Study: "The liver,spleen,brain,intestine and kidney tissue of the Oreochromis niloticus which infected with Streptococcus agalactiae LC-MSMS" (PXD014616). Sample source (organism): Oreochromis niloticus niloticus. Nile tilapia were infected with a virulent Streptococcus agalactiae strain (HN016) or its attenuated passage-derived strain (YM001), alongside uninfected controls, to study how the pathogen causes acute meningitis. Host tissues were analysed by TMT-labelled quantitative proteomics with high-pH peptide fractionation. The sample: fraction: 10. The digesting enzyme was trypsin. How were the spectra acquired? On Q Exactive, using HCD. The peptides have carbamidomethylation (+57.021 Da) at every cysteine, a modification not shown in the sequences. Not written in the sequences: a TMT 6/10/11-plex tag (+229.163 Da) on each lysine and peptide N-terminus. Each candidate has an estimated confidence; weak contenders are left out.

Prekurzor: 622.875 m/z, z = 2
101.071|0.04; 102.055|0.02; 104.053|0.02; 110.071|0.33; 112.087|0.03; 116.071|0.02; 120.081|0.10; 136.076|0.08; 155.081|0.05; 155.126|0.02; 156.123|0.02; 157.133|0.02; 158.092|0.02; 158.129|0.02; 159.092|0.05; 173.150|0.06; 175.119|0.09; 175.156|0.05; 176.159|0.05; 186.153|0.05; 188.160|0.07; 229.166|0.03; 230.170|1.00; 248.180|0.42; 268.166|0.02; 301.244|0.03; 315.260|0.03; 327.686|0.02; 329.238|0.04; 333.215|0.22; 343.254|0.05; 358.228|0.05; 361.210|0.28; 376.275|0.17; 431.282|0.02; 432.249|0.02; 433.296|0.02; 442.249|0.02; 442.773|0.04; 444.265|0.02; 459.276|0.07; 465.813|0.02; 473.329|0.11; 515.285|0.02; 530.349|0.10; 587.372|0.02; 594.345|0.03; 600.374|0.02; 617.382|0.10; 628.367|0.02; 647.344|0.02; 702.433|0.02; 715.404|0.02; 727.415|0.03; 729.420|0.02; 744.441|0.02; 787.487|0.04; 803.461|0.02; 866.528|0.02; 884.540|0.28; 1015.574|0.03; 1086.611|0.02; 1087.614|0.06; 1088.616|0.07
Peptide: MPGISGPK
Estimated probability: 0.99
Alternatives: none
PTMs: only the fixed ones | Formula: C50[13C]8H99N11[15N]2O14S | Intensity explained: 51% | Bonds covered: 7 of 7 | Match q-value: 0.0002 | Measured neutral mass: 1243.735 Da
Annotation: imm. M (104.053), intact tag (230.170), internal PGI (268.166), a1 (333.215), b1 (361.210), y1 (376.275), y7++ (442.773), y2 (473.329), b3 (515.285), y3 (530.349), a4 (600.374), y4 (617.382), b4 (628.367), b5 (715.404), y6 (787.487), y7-H2O (866.528), y7 (884.540)